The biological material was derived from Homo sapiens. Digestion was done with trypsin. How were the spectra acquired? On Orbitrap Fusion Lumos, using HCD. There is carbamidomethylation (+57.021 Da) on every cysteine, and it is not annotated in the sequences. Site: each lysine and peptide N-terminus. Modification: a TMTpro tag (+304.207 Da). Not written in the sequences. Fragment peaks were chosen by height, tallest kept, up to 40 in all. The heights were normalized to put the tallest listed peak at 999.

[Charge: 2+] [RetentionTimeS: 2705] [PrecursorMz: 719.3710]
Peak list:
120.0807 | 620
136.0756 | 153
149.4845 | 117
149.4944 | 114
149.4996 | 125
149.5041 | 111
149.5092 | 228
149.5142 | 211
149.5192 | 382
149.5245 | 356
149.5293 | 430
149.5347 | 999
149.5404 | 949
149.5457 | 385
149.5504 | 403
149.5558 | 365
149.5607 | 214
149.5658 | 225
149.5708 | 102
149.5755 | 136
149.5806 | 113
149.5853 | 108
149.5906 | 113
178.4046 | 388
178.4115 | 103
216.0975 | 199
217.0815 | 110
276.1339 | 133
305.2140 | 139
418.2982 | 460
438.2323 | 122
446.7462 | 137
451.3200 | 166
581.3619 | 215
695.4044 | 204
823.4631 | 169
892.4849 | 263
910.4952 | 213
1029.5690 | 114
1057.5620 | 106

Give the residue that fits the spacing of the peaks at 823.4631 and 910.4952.
Difference 87.0321, in line with serine (S) (residue mass 87.0320).

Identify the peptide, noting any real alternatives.
#1 IYNQSFFQS	0.99

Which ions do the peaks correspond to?
120.08 imm(F), 136.08 imm(Y), 216.10 y2-H2O, 217.08 y2-NH3, 305.21 intact tag, 418.30 b1, 581.36 b2, 695.40 b3, 823.46 b4, 892.48 b5-H2O, 910.50 b5, 1029.57 a6, 1057.56 b6

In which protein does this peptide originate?
[F-actin]-monooxygenase MICAL1 (MICAL1, Q8TDZ2), residues 264 to 272.